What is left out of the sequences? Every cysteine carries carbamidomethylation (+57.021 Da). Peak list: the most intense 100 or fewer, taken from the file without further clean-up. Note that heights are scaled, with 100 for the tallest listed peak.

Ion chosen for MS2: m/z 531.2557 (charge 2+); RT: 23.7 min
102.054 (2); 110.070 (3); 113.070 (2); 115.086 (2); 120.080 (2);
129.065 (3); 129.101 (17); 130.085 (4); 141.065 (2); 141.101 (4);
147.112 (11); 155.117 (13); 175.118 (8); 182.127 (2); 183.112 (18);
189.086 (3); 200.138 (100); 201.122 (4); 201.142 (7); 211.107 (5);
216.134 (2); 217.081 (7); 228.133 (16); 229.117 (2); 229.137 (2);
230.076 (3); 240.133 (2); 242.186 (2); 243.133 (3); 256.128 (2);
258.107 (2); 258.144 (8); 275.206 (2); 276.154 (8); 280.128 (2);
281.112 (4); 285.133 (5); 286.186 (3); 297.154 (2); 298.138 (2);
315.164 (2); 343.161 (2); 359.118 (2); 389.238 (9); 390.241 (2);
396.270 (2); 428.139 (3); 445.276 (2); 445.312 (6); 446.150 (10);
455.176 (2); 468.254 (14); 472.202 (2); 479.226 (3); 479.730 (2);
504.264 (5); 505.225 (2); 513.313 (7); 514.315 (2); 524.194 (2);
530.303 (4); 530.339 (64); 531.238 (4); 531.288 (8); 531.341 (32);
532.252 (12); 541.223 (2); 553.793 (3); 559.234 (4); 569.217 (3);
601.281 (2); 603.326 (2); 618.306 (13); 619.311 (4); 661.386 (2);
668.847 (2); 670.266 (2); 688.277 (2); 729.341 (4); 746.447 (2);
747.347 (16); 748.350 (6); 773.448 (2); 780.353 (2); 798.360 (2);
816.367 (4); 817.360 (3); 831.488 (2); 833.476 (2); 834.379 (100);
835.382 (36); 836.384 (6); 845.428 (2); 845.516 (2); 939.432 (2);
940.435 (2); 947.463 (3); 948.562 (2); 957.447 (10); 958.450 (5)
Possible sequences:
- NLSENDLEK	0.99
Modifications: none
Mass error: -6.4 ppm
Matched intensity: 61%
From protein: DinB-like domain-containing protein (Fjoh_0486, A5FMQ0)
Location: 132-140
Observed mass: 1060.497 Da
Residues the ladder does not order: none
Peak assignments:
mz,ion
147.112,y1
276.154,y2
389.238,y3
504.264,y4
618.306,y5
747.347,y6
834.379,y7
947.463,y8
228.133,b2
315.164,b3
129.101,y1-H2O
130.085,y1-NH3
258.144,y2-H2O
601.281,y5-NH3
729.341,y6-H2O
816.367,y7-H2O
817.360,y7-NH3
211.107,b2-NH3
297.154,b3-H2O
298.138,b3-NH3
541.223,b5-NH3
200.138,a2
183.112,int. LS-H2O
189.086,int. SE-CO
201.122,int. LS
217.081,int. SE
229.117,int. DL
230.076,int. ND
243.133,int. LE
343.161,int. NDL
359.118,int. END
446.150,int. SEND
472.202,int. ENDL
102.054,immonium E
201.142,a2 isotope
229.137,b2 isotope
390.241,y3 isotope
619.311,y5 isotope
748.350,y6 isotope
835.382,y7 isotope
836.384,y7 2nd isotope

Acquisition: The analysed material came from Flavobacterium johnsoniae UW101. Experimental condition: strain: UW101; material: soluble fraction; extract: SDS-PAGE gel bands, trypsin digest. Digest: trypsin. The instrument was Orbitrap Fusion Lumos.